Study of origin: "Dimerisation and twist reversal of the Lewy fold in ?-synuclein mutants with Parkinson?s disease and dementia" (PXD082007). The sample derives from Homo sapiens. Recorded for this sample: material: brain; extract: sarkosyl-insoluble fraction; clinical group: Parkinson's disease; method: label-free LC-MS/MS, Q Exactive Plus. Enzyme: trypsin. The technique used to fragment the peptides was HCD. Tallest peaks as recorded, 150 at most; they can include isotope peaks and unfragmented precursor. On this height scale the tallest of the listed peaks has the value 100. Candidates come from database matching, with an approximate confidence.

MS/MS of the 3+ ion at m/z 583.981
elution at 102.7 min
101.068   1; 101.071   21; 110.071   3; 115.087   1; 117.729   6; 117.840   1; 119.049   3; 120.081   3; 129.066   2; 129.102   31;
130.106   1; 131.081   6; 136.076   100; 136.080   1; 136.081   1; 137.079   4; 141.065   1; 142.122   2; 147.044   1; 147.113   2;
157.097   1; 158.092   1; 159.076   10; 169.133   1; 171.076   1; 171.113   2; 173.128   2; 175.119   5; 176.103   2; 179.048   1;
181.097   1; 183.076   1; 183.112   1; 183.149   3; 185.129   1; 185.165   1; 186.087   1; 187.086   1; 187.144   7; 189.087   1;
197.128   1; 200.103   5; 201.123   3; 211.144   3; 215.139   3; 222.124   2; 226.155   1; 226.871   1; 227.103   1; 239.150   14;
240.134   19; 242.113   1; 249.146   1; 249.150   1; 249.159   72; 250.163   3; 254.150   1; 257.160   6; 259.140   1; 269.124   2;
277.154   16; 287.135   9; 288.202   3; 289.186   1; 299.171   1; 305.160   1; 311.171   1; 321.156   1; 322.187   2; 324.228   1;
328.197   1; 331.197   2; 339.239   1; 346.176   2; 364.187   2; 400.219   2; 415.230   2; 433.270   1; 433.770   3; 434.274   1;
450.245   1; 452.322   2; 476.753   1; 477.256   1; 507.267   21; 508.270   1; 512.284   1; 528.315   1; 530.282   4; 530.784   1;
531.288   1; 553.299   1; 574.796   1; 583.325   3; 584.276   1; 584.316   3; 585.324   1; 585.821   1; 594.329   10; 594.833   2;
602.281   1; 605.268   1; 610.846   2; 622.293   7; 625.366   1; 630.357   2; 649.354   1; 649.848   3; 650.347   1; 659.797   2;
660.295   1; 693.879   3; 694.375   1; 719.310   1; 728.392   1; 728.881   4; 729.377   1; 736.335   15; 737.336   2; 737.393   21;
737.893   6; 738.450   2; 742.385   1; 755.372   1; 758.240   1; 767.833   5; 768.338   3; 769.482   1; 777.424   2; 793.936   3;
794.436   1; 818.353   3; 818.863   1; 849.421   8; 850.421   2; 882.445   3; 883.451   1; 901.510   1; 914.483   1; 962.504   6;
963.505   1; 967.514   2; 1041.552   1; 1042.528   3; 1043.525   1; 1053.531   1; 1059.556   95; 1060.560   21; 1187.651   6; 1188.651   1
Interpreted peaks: imm. Q = 101.071, imm. F = 120.081, SA-CO internal = 131.081, imm. Y = 136.076, imm. Y 13C = 137.079, SA-H2O internal = 141.065, y1-NH3 = 158.092, SA internal = 159.076, LS-CO internal = 173.128, y1 = 175.119, LS-H2O internal = 183.112, PL-CO internal = 183.149, GQ internal = 186.087, AQ internal = 200.103, LS internal = 201.123, PL internal = 211.144, KP internal = 226.155, a2 = 249.159, a2 13C = 250.163, QK internal = 257.160, b2-H2O = 259.140, SAQ-H2O internal = 269.124, b2 = 277.154, SAQ internal = 287.135, y2-NH3 = 305.160, y2 = 322.187, PLL internal = 324.228, AQK internal = 328.197, KPL internal = 339.239, b3-H2O = 346.176, b3 = 364.187, LSAQ internal = 400.219, SAQK internal = 415.230, y3 = 450.245, KPLL internal = 452.322, y4 = 507.267, y4 13C = 508.270, y9^2 = 530.282, y9^2 13C = 530.784, PLLND internal = 553.299, y10^2 = 594.329, y10^2 13C = 594.833, y5-NH3 = 605.268, y5 = 622.293, y11-H2O^2 = 649.354, y11-NH3^2 = 649.848, y11-NH3^2 13C = 650.347, y12^2 = 693.879, y12^2 13C = 694.375, y6-NH3 = 719.310, y13-H2O^2 = 728.392, y13-NH3^2 = 728.881, y13-NH3^2 13C = 729.377, y6 = 736.335, y6 13C = 737.336, y13^2 = 737.393, y13^2 13C = 737.893, y14^2 = 793.936, y14^2 13C = 794.436, y7 = 849.421, y7 13C = 850.421, b8 = 901.510, y8 = 962.504, y8 13C = 963.505, y9-H2O = 1041.552, y9-NH3 = 1042.528, y9-NH3 13C = 1043.525, y9 = 1059.556, y9 13C = 1060.560, y10 = 1187.651, y10 13C = 1188.651
Peptide: YLSAQKPLLNDGQFR [very strong, 99%]
PTMs: none
Explained intensity: 75%
Backbone bonds with an ion: 13 of 14
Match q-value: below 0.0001
Protein's organism: Homo sapiens
Measured neutral mass: 1748.921 Da
Stretches of unproven order: A4-Q5